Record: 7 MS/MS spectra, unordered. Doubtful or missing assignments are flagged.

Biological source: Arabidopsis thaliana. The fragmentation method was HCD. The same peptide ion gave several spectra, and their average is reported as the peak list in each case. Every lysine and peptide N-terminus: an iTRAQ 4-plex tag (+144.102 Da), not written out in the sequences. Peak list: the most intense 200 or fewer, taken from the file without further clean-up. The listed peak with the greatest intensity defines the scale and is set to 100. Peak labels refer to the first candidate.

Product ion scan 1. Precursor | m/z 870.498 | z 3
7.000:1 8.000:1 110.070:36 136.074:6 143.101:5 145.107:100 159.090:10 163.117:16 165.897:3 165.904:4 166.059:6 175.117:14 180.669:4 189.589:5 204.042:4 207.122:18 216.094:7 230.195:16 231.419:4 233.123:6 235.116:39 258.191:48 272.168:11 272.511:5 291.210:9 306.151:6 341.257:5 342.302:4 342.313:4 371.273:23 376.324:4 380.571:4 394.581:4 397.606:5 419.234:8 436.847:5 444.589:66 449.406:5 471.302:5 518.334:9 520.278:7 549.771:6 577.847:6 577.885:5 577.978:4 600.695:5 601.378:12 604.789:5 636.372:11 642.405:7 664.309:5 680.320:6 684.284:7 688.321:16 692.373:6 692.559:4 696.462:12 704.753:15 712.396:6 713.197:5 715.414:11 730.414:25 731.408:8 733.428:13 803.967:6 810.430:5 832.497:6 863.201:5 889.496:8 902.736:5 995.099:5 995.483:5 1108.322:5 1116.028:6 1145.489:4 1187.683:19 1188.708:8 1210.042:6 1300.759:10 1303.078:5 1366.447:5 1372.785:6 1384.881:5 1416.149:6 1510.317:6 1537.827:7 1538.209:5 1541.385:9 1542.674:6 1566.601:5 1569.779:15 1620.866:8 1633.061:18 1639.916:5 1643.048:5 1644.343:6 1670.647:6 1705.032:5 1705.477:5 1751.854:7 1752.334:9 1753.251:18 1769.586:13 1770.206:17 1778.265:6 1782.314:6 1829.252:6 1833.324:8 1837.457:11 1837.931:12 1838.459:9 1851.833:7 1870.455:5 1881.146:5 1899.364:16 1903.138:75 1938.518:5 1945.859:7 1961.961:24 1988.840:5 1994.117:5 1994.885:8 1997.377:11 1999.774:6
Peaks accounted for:
* 110.070 = Imm-H
* 145.107 = cleaved tag
* 175.117 = y1
* 230.195 = a1
* 258.191 = b1
* 272.168 = y2
* 306.151 = PHA internal
* 371.273 = b2
* 419.234 = y3
* 518.334 = b3
* 520.278 = y4
* 601.378 = b4-H2O
* 712.396 = y6-H2O
* 715.414 = b5-H2O
* 730.414 = y6
* 731.408 = b13-H2O 2+
* 733.428 = b5
* 832.497 = b6
* 889.496 = b7
* 1187.683 = y9
* 1300.759 = y10
Rank 1: IIFTNVGN(+0.98)PHALGQKPLTFPR (about even) or IIFTNVGNPHALGQ(+0.98)KPLTFPR (about even)
Localization is not certain.

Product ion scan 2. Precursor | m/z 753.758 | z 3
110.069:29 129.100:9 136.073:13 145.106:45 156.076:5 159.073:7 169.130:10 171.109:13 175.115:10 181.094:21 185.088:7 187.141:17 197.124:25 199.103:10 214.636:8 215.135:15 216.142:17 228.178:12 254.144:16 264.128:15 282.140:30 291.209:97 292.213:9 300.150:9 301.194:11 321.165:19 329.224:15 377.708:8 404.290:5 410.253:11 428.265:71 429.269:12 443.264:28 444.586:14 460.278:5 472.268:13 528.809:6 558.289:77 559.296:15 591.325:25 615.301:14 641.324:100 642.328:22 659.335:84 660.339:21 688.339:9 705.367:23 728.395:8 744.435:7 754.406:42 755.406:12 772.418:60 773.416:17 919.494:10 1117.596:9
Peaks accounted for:
* 110.069 = Imm-H
* 136.073 = Imm-Y
* 145.106 = cleaved tag
* 159.073 = TG internal
* 169.130 = VP-CO internal
* 171.109 = PT-CO internal
* 181.094 = PT-H2O internal
* 187.141 = TI-CO internal
* 197.124 = VP internal
* 199.103 = PT internal
* 214.636 = y2 2+
* 215.135 = TI internal
* 216.142 = b1
* 254.144 = GVP internal
* 282.140 = PTT-H2O internal
* 291.209 = y1
* 292.213 = y1 iso1
* 300.150 = PTT internal
* 329.224 = b2
* 410.253 = y2-H2O
* 428.265 = y2
* 429.269 = TIIT internal
* 443.264 = b3
* 558.289 = b4
* 559.296 = b4 iso1
* 591.325 = y3
* 641.324 = b5-H2O
* 642.328 = b5-H2O iso1
* 659.335 = b5
* 660.339 = b5 iso1
* 688.339 = y4-NH3
* 705.367 = y4
* 772.418 = b6
* 773.416 = b6 iso1
* 919.494 = y6
* 1117.596 = y8
Rank 1: ALNDTIITGVPTTINYHK (almost certain)
Mods: only the fixed ones; Calculated monoisotopic mass: 2258.2514 Da; Intensity explained: 82%

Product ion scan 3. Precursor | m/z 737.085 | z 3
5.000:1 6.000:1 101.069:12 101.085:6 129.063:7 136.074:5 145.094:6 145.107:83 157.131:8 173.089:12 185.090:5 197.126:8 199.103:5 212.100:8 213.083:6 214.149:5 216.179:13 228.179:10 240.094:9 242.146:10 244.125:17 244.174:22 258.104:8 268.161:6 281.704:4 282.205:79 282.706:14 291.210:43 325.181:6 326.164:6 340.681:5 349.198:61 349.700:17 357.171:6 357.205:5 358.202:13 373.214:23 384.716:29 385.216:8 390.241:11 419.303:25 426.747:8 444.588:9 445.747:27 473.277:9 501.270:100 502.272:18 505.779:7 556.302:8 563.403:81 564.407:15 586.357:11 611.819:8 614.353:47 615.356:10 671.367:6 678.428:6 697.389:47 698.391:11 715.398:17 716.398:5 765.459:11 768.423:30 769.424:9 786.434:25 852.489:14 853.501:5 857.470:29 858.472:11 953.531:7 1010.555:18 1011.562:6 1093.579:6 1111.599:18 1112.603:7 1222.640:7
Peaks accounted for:
* 101.069 = Imm-Q
* 145.094 = TA-CO internal
* 145.107 = cleaved tag
* 173.089 = TA internal
* 214.149 = QI-CO internal
* 216.179 = a1
* 240.094 = EQ-H2O internal
* 242.146 = QI internal
* 244.125 = TAA internal
* 244.174 = b1
* 258.104 = EQ internal
* 282.205 = y2 2+
* 282.706 = y2 2+ iso1
* 291.210 = y1
* 357.205 = ITAA internal
* 373.214 = b2
* 426.747 = y5 2+
* 473.277 = a3
* 501.270 = b3
* 502.272 = b3 iso1
* 505.779 = y7 2+
* 556.302 = y8 2+
* 563.403 = y2
* 564.407 = y2 iso1
* 586.357 = a4
* 611.819 = y9-NH3 2+
* 614.353 = b4
* 615.356 = b4 iso1
* 678.428 = y3
* 697.389 = b5-H2O
* 698.391 = b5-H2O iso1
* 715.398 = b5
* 716.398 = b5 iso1
* 765.459 = y4
* 768.423 = b6-H2O
* 769.424 = b6-H2O iso1
* 786.434 = b6
* 852.489 = y5
* 853.501 = y5 iso1
* 857.470 = b7
* 858.472 = b7 iso1
* 953.531 = y6
* 1010.555 = y7
* 1011.562 = y7 iso1
* 1111.599 = y8
* 1112.603 = y8 iso1
* 1222.640 = y9-NH3
Rank 1: VEQITAALQTGTSSDKK (almost certain)
Mods: only the fixed ones; Calculated monoisotopic mass: 2208.2327 Da; Intensity explained: 76%

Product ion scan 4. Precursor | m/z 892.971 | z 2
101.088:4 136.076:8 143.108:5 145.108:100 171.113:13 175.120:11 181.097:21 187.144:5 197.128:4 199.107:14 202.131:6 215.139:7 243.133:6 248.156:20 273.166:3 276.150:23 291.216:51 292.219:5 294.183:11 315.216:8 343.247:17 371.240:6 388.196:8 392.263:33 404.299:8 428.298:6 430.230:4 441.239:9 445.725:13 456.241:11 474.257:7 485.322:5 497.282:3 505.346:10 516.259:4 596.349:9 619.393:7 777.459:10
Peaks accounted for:
* 136.076 = Imm-Y
* 145.108 = cleaved tag
* 248.156 = a1
* 276.150 = b1
* 291.216 = y1
* 292.219 = y1 iso1
* 392.263 = y2
* 430.230 = TNLT internal
* 441.239 = PTLE internal
* 456.241 = b3-H2O
* 505.346 = y3
* 619.393 = y4
* 777.459 = y6
Rank 1: MPTLEEYGTNLTK (almost certain)
Mods: only the fixed ones; Calculated monoisotopic mass: 1783.9270 Da; Intensity explained: 59%

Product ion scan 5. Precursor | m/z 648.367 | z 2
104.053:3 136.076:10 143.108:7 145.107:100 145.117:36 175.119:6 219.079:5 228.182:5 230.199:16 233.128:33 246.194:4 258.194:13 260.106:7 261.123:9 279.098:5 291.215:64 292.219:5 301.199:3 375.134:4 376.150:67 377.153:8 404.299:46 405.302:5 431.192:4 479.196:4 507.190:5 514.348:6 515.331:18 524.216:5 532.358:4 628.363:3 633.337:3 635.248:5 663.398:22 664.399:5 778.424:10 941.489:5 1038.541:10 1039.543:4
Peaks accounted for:
* 104.053 = Imm-M
* 136.076 = Imm-Y
* 145.107 = cleaved tag
* 230.199 = a1
* 233.128 = PY-CO internal
* 258.194 = b1
* 260.106 = MQ internal
* 261.123 = PY internal
* 279.098 = YD internal
* 291.215 = y1
* 292.219 = y1 iso1
* 375.134 = DMQ internal
* 376.150 = PYD internal
* 377.153 = PYD internal iso1
* 404.299 = y2
* 405.302 = y2 iso1
* 507.190 = PYDM internal
* 514.348 = y3-H2O
* 515.331 = y3-NH3
* 532.358 = y3
* 633.337 = b4
* 635.248 = PYDMQ internal
* 663.398 = y4
* 664.399 = y4 iso1
* 778.424 = y5
* 941.489 = y6
* 1038.541 = y7
* 1039.543 = y7 iso1
Rank 1: IPYDMQLK (almost certain)
Mods: only the fixed ones; Calculated monoisotopic mass: 1294.7199 Da; Intensity explained: 86%

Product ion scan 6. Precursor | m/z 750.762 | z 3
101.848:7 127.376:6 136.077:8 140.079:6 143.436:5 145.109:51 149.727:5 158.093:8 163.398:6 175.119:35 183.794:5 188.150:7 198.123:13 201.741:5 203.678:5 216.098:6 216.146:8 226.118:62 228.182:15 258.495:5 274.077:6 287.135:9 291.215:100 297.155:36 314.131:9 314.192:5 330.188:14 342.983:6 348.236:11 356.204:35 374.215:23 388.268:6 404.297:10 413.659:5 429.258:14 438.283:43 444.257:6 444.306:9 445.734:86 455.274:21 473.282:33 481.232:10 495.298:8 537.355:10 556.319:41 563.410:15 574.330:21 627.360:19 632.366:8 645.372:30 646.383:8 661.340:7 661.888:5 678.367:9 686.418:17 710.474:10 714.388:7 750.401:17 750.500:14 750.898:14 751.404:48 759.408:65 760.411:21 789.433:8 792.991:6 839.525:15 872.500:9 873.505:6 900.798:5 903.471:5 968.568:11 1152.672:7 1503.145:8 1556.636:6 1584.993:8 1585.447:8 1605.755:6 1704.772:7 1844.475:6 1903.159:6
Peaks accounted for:
* 145.109 = cleaved tag
* 188.150 = a1
* 216.146 = b1
* 287.135 = TAN internal
* 291.215 = y1
* 356.204 = b3-H2O
* 374.215 = b3
* 455.274 = b4-H2O
* 473.282 = b4
* 556.319 = b5-H2O
* 563.410 = y2
* 574.330 = b5
* 627.360 = b6-H2O
* 632.366 = y8-H2O 2+
* 645.372 = b6
* 646.383 = b6 iso1
* 710.474 = y3
* 759.408 = b7
* 760.411 = b7 iso1
* 839.525 = y4
* 872.500 = b8
* 873.505 = b8 iso1
* 968.568 = y5
* 1152.672 = y7
Rank 1: AGTVTANIPQ(+0.98)AIEEFKK (almost certain)
Mods: deamidation on Q10; Calculated monoisotopic mass: 2249.2633 Da; Intensity explained: 45%

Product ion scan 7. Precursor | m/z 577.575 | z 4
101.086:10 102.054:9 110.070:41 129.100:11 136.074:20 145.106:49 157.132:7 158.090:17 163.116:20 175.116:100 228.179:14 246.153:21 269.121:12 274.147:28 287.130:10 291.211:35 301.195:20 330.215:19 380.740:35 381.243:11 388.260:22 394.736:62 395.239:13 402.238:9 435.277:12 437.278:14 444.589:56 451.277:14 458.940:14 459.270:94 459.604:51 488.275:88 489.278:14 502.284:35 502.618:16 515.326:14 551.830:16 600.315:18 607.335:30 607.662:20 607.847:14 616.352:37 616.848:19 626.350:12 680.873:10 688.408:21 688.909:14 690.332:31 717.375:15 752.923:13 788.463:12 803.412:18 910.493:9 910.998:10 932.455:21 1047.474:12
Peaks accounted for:
* 102.054 = Imm-E
* 145.106 = cleaved tag
* 158.090 = y1-NH3
* 175.116 = y1
* 246.153 = a1
* 274.147 = b1
* 287.130 = y2-NH3
* 330.215 = b3 2+
* 394.736 = b4 2+
* 395.239 = b4 2+ iso1
* 402.238 = KE internal
* 451.277 = b5 2+
* 459.270 = b8 3+
* 459.604 = b8 3+ iso1
* 488.275 = y4
* 489.278 = y4 iso1
* 502.284 = b9 3+
* 502.618 = b9 3+ iso1
* 515.326 = LKE internal
* 607.335 = b12 3+
* 607.662 = b12 3+ iso1
* 688.408 = b8 2+
* 688.909 = b8 2+ iso1
* 690.332 = y6
* 752.923 = b9 2+
* 788.463 = b4
* 803.412 = y7
* 910.493 = b12 2+
* 910.998 = b12 2+ iso1
* 932.455 = y8
* 1047.474 = y9
Rank 1: ELKEISKDEISDALER (almost certain)
Mods: only the fixed ones; Calculated monoisotopic mass: 2306.2695 Da; Intensity explained: 64%